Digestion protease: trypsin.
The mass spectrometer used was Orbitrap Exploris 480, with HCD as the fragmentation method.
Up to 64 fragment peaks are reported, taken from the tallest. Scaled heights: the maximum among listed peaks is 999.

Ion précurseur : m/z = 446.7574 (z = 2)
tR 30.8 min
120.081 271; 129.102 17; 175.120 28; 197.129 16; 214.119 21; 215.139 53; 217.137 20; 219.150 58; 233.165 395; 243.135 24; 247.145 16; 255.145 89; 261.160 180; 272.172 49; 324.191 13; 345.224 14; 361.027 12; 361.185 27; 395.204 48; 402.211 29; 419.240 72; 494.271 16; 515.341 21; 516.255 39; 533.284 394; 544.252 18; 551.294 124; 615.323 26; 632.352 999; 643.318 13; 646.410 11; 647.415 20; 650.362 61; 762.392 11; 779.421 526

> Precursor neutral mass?
Take the m/z, subtract 1.00728, multiply what remains by 2, and you get 891.500 Da.

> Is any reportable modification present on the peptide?
No modifications to list.

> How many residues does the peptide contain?
The peptide is 7 residues long.

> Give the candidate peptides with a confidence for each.
IFVNFPR, 99%

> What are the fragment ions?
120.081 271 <immonium F>; 129.102 17 <?>; 175.120 28 <y1>; 197.129 16 <?>; 214.119 21 <int VN>; 215.139 53 <?>; 217.137 20 <?>; 219.150 58 <int FV-CO>; 233.165 395 <a2>; 243.135 24 <?>; 247.145 16 <int FV>; 255.145 89 <y2-NH3>; 261.160 180 <b2>; 272.172 49 <y2>; 324.191 13 <?>; 345.224 14 <?>; 361.027 12 <?>; 361.185 27 <int FVN>; 395.204 48 <?>; 402.211 29 <y3-NH3>; 419.240 72 <y3>; 494.271 16 <?>; 515.341 21 <?>; 516.255 39 <y4-NH3>; 533.284 394 <y4>; 544.252 18 <?>; 551.294 124 <?>; 615.323 26 <y5-NH3>; 632.352 999 <y5>; 643.318 13 <?>; 646.410 11 <?>; 647.415 20 <?>; 650.362 61 <?>; 762.392 11 <y6-NH3>; 779.421 526 <y6>

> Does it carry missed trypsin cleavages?
None.

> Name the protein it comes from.
Major royal jelly protein (Celly_0376, F0RI85, Cellulophaga lytica), residues 62 to 68.

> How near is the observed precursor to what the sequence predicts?
Theoretical m/z = 446.7556, thus error = +4.0 ppm.